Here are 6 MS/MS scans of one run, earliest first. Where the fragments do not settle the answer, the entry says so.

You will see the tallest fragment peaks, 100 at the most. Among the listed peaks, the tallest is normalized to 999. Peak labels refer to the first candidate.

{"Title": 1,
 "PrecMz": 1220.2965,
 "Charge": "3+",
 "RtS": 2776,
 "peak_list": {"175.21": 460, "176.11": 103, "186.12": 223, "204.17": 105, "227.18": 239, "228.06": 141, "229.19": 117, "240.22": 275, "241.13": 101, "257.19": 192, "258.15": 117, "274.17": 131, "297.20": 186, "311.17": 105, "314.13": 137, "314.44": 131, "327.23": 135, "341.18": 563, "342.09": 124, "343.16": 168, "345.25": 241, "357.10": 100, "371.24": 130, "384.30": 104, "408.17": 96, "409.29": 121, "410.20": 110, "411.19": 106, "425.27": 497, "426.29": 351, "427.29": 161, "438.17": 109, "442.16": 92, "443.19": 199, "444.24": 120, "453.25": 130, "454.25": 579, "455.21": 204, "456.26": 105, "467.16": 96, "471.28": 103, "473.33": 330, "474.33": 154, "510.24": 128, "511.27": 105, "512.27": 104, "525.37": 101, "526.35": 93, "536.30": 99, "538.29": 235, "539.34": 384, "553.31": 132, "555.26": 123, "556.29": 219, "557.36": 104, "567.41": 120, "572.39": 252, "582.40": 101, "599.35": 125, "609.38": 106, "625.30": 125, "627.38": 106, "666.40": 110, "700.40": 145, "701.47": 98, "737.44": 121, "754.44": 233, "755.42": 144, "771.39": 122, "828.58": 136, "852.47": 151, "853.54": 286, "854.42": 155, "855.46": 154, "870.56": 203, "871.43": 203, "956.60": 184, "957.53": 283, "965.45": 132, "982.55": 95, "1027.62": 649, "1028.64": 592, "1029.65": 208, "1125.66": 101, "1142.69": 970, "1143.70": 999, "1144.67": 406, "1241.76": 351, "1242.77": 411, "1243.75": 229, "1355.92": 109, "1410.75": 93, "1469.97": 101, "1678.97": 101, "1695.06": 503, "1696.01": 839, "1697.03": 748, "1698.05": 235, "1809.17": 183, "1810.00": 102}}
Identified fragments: 175.21 [y1]; 240.22 [b2-H2O]; 257.19 [y2-NH3]; 274.17 [y2]; 297.20 [b3-H2O]; 327.23 [y3-H2O]; 345.25 [y3]; 425.27 [b4-H2O]; 443.19 [b4]; 473.33 [y4]; 538.29 [b5-H2O]; 539.34 [b5-NH3]; 556.29 [b5]; 557.36 [b5 M+1]; 572.39 [y5]; 700.40 [y6]; 754.44 [b7-NH3]; 755.42 [b7-NH3 M+1]; 771.39 [b7]; 828.58 [y7]; 852.47 [b8-H2O]; 870.56 [b8]; 956.60 [y8]; 1027.62 [y9]; 1142.69 [y10]; 1241.76 [y11]; 1410.75 [b14]; 1695.06 [y15]
Likeliest peptide: EQGQISQVGGGIQQNVEVLPENLVN(+0.98)AQQQVQAVR
How sure: more likely than not
Runners-up: EQGQISQVGGGIQQNVEVLPENLVNAQ(+0.98)QQVQAVR (less likely)
The peaks do not settle the modification site.

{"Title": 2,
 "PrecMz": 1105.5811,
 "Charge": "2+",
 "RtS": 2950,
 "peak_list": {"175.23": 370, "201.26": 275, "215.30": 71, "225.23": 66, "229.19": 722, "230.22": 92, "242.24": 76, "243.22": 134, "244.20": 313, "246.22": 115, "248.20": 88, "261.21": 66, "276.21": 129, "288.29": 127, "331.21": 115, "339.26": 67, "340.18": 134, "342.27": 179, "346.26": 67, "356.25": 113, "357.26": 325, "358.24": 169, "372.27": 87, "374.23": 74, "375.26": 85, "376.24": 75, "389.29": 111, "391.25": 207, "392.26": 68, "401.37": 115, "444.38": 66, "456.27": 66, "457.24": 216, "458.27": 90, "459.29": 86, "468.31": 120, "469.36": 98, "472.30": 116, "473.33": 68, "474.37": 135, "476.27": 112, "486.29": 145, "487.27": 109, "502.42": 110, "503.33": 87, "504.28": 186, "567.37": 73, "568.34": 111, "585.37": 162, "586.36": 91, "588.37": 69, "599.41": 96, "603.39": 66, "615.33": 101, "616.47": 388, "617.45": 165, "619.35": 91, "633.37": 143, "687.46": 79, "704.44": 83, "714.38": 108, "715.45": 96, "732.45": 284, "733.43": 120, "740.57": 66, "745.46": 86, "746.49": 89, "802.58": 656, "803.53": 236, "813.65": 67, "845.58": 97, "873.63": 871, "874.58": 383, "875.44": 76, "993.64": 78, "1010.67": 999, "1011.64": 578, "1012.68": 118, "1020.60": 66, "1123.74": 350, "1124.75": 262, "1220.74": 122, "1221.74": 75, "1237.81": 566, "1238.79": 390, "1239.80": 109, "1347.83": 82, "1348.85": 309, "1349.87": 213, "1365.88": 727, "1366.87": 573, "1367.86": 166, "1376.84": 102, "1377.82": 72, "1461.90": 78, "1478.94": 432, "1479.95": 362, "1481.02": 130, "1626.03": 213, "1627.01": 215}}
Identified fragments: 175.23 [y1]; 201.26 [a2]; 229.19 [b2]; 288.29 [y2]; 342.27 [b3]; 401.37 [y3]; 457.24 [b4]; 458.27 [b4 M+1]; 502.42 [y4]; 567.37 [b5-H2O]; 568.34 [b5-NH3]; 585.37 [b5]; 599.41 [y5-NH3]; 616.47 [y5]; 617.45 [y5 M+1]; 704.44 [a6]; 714.38 [b6-H2O]; 732.45 [b6]; 733.43 [b6 M+1]; 745.46 [y6]; 802.58 [y7]; 803.53 [y7 M+1]; 813.65 [y14++]; 845.58 [b7]; 873.63 [y8]; 874.58 [y8 M+1]; 993.64 [y9-NH3]; 1010.67 [y9]; 1011.64 [y9 M+1]; 1123.74 [y10]; 1124.75 [y10 M+1]; 1220.74 [y11-NH3]; 1221.74 [y11-NH3 M+1]; 1237.81 [y11]; 1238.79 [y11 M+1]; 1347.83 [y12-H2O]; 1348.85 [y12-NH3]; 1349.87 [y12-NH3 M+1]; 1365.88 [y12]; 1366.87 [y12 M+1]; 1461.90 [y13-NH3]; 1478.94 [y13]; 1479.95 [y13 M+1]; 1626.03 [y14]; 1627.01 [y14 M+1]
Likeliest peptide: VELDQFIQNLHAGENTIIR
How sure: almost certain
Elemental formula: C97H156N28O31 | Precursor mass error: -0.7 ppm | Bond coverage: 17 of 18 | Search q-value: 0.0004 | Cleavage: one end was not made by the enzyme

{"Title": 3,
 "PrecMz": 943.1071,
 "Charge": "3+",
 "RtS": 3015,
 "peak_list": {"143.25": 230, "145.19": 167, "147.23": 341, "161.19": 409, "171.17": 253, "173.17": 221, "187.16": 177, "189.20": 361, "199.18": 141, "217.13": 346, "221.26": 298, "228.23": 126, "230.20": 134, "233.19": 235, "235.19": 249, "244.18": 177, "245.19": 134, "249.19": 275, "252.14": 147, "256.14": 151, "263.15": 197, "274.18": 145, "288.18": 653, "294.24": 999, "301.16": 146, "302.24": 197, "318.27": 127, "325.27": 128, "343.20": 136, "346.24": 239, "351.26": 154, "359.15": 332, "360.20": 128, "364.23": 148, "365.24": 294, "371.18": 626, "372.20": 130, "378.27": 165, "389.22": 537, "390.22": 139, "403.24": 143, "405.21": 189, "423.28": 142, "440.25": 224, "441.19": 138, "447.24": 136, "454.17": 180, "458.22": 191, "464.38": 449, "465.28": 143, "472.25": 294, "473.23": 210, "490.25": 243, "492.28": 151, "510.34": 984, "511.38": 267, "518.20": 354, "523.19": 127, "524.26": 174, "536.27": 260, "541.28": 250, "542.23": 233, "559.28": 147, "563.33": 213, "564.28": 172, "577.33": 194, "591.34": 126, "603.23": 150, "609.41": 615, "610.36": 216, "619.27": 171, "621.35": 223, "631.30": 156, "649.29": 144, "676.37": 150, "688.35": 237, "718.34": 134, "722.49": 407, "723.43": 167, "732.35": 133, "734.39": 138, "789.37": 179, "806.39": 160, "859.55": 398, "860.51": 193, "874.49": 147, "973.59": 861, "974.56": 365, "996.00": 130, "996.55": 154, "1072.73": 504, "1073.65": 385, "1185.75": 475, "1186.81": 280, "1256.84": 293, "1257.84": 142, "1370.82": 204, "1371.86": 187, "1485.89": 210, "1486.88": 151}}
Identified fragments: 147.23 [y1]; 161.19 [a2]; 171.17 [b2-H2O]; 189.20 [b2]; 294.24 [y2]; 343.20 [b4-H2O]; 423.28 [y3]; 458.22 [b5-H2O]; 492.28 [y4-H2O]; 510.34 [y4]; 511.38 [y4 M+1]; 559.28 [b6-H2O]; 577.33 [b6]; 609.41 [y5]; 610.36 [y5 M+1]; 722.49 [y6]; 723.43 [y6 M+1]; 859.55 [y7]; 860.51 [y7 M+1]; 874.49 [y15++]; 973.59 [y8]; 974.56 [y8 M+1]; 996.00 [y18++]; 1072.73 [y9]; 1073.65 [y9 M+1]; 1185.75 [y10]; 1186.81 [y10 M+1]; 1256.84 [y11]; 1257.84 [y11 M+1]; 1370.82 [y12]; 1371.86 [y12 M+1]; 1485.89 [y13]; 1486.88 [y13 M+1]
Likeliest peptide: STN(+0.98)GDTFLGGEDFDNALVNHLVSEFK
How sure: highly likely
Runners-up: STNGDTFLGGEDFDNALVN(+0.98)HLVSEFK (less likely)
The peaks do not settle the modification site.
Elemental formula: C124H183N31O45 | Precursor mass error: +0.4 ppm | Bond coverage: 17 of 25

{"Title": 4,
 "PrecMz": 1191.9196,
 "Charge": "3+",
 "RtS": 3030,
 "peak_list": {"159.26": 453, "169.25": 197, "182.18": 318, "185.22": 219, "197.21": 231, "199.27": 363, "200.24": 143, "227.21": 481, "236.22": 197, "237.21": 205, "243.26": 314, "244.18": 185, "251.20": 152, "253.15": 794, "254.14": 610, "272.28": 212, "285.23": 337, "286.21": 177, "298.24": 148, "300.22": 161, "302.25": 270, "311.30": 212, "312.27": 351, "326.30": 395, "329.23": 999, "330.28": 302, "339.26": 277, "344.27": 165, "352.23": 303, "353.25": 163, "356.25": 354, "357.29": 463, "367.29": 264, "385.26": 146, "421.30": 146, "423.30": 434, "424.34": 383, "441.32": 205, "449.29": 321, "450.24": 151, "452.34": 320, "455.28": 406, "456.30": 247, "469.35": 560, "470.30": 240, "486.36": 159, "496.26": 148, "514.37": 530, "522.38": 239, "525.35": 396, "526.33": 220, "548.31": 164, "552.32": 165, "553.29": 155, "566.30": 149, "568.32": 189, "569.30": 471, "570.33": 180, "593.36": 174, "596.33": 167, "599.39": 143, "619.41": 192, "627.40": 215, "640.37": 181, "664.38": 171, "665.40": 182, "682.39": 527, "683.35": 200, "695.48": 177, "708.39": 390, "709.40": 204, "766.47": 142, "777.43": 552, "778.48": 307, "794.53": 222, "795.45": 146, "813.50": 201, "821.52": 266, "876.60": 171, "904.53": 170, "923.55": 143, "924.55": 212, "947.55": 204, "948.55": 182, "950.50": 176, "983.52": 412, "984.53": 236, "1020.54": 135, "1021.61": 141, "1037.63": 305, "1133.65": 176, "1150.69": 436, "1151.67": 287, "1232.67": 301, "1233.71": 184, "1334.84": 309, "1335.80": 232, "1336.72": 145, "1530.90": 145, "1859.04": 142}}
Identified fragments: 159.26 [immonium W]; 182.18 [y1]; 199.27 [a2]; 227.21 [b2]; 329.23 [y2]; 441.32 [a5]; 452.34 [b5-NH3]; 469.35 [b5]; 470.30 [b5 M+1]; 525.35 [y4]; 548.31 [b6-H2O]; 566.30 [b6]; 640.37 [y5]; 695.48 [b7]; 766.47 [a8]; 777.43 [y6]; 778.48 [y6 M+1]; 794.53 [b8]; 795.45 [b8 M+1]; 876.60 [y7]; 923.55 [b9]; 947.55 [y8]; 950.50 [b17++]; 1020.54 [b10-NH3]; 1037.63 [b10]; 1133.65 [b11-NH3]; 1150.69 [b11]; 1151.67 [b11 M+1]; 1232.67 [y11]; 1233.71 [y11 M+1]; 1859.04 [y17]
Likeliest peptide: LLGNAPEVENIWDYTPSSLELGEVAVHDPVFY
How sure: almost certain
Elemental formula: C165H241N37O52 | Precursor mass error: +0.5 ppm | Bond coverage: 18 of 31 | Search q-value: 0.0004 | Cleavage: one end was not made by the enzyme

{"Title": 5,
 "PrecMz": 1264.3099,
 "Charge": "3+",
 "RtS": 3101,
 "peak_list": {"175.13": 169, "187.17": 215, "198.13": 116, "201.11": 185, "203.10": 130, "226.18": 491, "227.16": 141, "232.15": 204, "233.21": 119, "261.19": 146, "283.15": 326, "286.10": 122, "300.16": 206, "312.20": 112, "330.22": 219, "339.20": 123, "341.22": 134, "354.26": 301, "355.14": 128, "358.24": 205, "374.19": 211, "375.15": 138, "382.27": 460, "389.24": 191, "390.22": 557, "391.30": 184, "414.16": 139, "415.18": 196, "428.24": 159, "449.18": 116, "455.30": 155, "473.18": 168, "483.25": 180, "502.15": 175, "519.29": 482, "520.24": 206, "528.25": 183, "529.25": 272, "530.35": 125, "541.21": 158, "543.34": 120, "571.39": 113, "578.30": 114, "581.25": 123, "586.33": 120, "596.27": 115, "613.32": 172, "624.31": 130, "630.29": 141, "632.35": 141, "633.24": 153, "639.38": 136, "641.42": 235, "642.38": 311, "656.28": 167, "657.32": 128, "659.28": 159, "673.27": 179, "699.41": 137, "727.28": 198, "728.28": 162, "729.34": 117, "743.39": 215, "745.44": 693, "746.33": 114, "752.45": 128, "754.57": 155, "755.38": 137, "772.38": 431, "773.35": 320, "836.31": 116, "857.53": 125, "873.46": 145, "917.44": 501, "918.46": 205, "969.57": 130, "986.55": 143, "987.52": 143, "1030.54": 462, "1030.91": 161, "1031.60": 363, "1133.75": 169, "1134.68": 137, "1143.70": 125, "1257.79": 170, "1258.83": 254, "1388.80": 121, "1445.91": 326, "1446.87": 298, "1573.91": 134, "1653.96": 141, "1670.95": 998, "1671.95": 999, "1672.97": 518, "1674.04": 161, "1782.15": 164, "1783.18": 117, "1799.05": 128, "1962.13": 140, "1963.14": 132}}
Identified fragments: 175.13 [y1]; 187.17 [b2]; 232.15 [y2]; 300.16 [b3]; 390.22 [y4]; 391.30 [y4 M+1]; 415.18 [b4]; 502.15 [b5]; 519.29 [y5]; 520.24 [y5 M+1]; 541.21 [b6-H2O]; 632.35 [y6]; 656.28 [b7-NH3]; 673.27 [b7]; 745.44 [y7]; 746.33 [y7 M+1]; 772.38 [b8]; 917.44 [y9]; 918.46 [y9 M+1]; 986.55 [b10]; 1030.54 [y10]; 1143.70 [y11]; 1388.80 [y13]; 1445.91 [y14]; 1446.87 [y14 M+1]; 1573.91 [y15]; 1670.95 [y16]; 1671.95 [y16 M+1]; 1799.05 [y17 or b35-H2O++]; 1962.13 [y18]; 1963.14 [y18 M+1]
Likeliest peptide: DAIDSGNVITPQGVFLSLYQPQGMNILGDLIEGTGR at M+2
How sure: highly likely
Elemental formula: C166H266N44O55S | Bond coverage: 21 of 35 | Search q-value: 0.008

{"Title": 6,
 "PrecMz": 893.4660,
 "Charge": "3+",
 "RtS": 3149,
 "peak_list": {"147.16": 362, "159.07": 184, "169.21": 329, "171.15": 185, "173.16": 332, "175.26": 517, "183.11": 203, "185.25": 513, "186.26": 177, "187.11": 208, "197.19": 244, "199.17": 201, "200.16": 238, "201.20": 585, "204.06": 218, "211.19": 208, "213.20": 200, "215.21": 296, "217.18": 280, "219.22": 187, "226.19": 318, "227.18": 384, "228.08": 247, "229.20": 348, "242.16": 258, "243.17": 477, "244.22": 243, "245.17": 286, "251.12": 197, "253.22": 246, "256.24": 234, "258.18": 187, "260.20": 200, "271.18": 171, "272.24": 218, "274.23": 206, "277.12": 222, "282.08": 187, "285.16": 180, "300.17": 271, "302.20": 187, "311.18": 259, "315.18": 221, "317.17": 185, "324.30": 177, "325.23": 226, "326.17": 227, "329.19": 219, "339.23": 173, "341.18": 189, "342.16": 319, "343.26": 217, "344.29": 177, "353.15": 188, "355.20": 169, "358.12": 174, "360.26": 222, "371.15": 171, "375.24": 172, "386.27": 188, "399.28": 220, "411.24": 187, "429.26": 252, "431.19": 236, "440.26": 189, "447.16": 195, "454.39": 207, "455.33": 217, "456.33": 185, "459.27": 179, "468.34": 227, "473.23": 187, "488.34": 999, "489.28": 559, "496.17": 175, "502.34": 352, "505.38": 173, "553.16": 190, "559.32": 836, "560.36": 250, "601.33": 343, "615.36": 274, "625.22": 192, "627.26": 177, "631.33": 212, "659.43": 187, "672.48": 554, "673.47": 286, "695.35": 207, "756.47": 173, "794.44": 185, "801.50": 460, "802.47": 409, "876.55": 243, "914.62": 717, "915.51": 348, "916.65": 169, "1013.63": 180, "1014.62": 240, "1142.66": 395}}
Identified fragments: 175.26 [y1]; 226.19 [b3]; 229.20 [y2-NH3]; 317.17 [y3]; 325.23 [b4]; 431.19 [y4]; 488.34 [y5 or b5]; 559.32 [y6]; 560.36 [y6 M+1]; 601.33 [b6]; 672.48 [y7 or b7]; 801.50 [y8]; 914.62 [y9]; 915.51 [y9 M+1]; 1013.63 [y10]; 1142.66 [y11]
Likeliest peptide: GAPVYLAAVM(+15.99)EYLAAEVLELAGNAAR
How sure: almost certain
Elemental formula: C120H192N30O37S | Precursor mass error: -0.9 ppm | Bond coverage: 11 of 25 | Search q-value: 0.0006 | Cleavage: one end was not made by the enzyme

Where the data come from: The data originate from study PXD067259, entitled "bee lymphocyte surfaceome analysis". In terms of species, the sample is from Apis mellifera. The study maps the cell surface proteome (surfaceome) of honey bee hemocytes to catalogue proteins that mediate immune cell interactions. Hemocytes were shaved with trypsin to release surface peptides, which were analysed by shotgun proteomics alongside transcriptomics. Hemolymph hemocytes pelleted, washed with EDTA-DPBS or EDTA-ABC, cell-surface shaving with trypsin 1 h at 37°C, supernatant further digested 16 h, Omix tip cleanup; nano LC (uPAC column) on Orbitrap Exploris 240, 60 min DDA shotgun. Conditions of this sample: material: hemocytes; extract: cell-surface tryptic shaving peptides. For digestion, trypsin was used. Spectra were recorded on Orbitrap Exploris 240 using HCD fragmentation. MS2 resolution: low (0.5 m/z tolerance).